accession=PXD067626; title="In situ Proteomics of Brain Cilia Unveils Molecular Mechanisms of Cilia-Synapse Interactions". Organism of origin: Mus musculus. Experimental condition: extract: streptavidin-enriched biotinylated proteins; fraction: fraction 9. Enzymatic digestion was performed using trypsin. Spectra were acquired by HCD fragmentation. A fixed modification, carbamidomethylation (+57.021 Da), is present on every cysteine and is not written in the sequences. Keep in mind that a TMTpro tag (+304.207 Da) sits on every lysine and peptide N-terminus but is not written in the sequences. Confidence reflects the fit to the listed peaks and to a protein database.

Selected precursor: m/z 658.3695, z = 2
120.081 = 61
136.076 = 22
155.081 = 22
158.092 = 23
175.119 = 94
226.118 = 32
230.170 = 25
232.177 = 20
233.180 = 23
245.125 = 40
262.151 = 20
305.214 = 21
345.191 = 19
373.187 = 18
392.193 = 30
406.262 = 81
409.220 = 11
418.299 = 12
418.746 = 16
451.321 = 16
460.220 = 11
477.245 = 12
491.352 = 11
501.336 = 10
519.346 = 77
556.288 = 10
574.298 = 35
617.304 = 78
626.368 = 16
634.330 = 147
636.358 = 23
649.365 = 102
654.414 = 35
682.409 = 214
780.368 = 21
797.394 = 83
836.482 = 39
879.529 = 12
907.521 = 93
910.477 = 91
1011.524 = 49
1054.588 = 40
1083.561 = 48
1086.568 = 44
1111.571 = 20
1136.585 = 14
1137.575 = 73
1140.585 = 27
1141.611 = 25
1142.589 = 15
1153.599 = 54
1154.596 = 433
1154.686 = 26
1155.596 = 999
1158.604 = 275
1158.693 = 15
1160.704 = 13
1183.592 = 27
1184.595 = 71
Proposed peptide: TLYPGAFSR
Certainty: 99%
Modified residues: only the fixed ones; Monoisotopic mass: 1314.7257 Da; Intensity explained: 39%; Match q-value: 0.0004; Source protein: MMS19 nucleotide excision repair protein homolog (Mms19, Q9D071); Position in protein: 516-524; Taxon: Mus musculus; Precursor neutral mass: 1314.724 Da; Stretches of unproven order: P4-G5
Peak assignments:
- imm(F), 120.081
- imm(Y), 136.076
- y1-NH3, 158.092
- y1, 175.119
- PGA internal, 226.118
- y2-NH3, 245.125
- y2, 262.151
- intact tag, 305.214
- PGAF internal, 373.187
- y3-NH3, 392.193
- b1, 406.262
- y3, 409.220
- PGAFS internal, 460.220
- a2, 491.352
- b2-H2O, 501.336
- b2, 519.346
- y6-NH3, 617.304
- y6, 634.330
- precursor-H2O^2, 649.365
- a3, 654.414
- b3, 682.409
- y7-NH3, 780.368
- y7, 797.394
- b5, 836.482
- a6, 879.529
- b6, 907.521
- y8, 910.477
- b7, 1054.588
- b8, 1141.611